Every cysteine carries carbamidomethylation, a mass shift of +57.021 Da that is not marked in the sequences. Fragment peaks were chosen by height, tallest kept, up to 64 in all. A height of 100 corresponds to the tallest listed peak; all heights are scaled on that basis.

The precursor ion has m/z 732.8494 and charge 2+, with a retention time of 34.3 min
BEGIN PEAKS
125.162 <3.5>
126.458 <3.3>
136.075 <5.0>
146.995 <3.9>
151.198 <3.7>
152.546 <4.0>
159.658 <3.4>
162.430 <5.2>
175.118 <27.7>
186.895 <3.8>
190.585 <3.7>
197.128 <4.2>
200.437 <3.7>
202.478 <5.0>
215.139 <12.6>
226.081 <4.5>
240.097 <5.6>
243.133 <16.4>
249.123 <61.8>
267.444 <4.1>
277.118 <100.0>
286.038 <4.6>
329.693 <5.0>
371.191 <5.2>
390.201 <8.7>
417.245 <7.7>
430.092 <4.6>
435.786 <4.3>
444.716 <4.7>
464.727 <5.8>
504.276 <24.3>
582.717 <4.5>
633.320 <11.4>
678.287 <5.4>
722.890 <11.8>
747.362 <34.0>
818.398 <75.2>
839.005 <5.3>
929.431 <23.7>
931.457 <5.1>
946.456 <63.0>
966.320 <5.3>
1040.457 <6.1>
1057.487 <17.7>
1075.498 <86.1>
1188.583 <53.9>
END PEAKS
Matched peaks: y(1) +R = 175.118, y(3) +LE = 417.245, y(4) +S = 504.276, y(5) +E = 633.320, y(6) +N = 747.362, y(7) +A = 818.398, y(8) +Q = 946.456, y(9) +E = 1075.498, y(10) +I = 1188.583, b(2) +FE = 277.118, b(3) +I = 390.201, y(8)-17 = 929.431, y(8)-18^2 = 464.727, y(9)-18 = 1057.487, a(2) = 249.123, internal EI-28 = 215.139, internal EI = 243.133, internal IEQ = 371.191
First choice: FEIEQANESLER, probability 99%
Chemical formula: C62H97N17O24
Monoisotopic mass: 1463.6892 Da
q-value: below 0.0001
Protein: Uncharacterized protein (Fjoh_4875, A5FA86)
Protein positions: 53-64
Species: Flavobacterium johnsoniae
Observed mass: 1463.684 Da

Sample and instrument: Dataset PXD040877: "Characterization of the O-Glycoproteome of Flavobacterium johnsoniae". Organism: Flavobacterium johnsoniae UW101. Digestion enzyme: trypsin. Analysis was carried out on Orbitrap Fusion Lumos.